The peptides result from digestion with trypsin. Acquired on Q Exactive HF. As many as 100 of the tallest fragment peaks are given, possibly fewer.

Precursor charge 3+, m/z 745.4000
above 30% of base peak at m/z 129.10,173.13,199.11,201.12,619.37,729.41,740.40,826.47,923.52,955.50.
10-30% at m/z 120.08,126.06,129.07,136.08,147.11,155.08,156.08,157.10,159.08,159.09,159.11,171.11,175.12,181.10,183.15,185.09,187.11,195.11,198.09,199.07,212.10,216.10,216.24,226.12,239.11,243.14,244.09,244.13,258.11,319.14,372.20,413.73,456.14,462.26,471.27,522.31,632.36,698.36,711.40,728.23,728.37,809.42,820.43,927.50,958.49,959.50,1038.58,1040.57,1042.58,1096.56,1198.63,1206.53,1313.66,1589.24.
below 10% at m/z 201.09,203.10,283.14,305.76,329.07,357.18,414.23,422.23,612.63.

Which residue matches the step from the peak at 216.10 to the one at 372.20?
The peaks are 156.10 apart, matching arginine (R) with residue mass 156.10.

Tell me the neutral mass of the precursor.
The calculation (m/z − 1.00728) × 3 returns 2233.178 Da.

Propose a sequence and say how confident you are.
QSRVPTASQIENPPPPLSSTK
How sure: 0.99

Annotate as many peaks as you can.
147.11 = y1, 422.23 = y4, 632.36 = y6, 729.41 = y7, 826.47 = y8, 413.73 = y8^2+, 923.52 = y9, 462.26 = y9^2+, 216.10 = b2, 372.20 = b3, 471.27 = b4, 740.40 = b7, 414.23 = b8^2+, 955.50 = b9, 129.10 = y1-H2O, 159.09 = y3-H2O^2+, 203.10 = y4-NH3^2+, 711.40 = y7-H2O, 198.09 = b2-H2O, 199.07 = b2-NH3, 809.42 = b8-H2O, 927.50 = a9, 357.18 = IEN internal

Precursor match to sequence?
The calculated value is m/z 745.3974, and the resulting error is +3.5 ppm.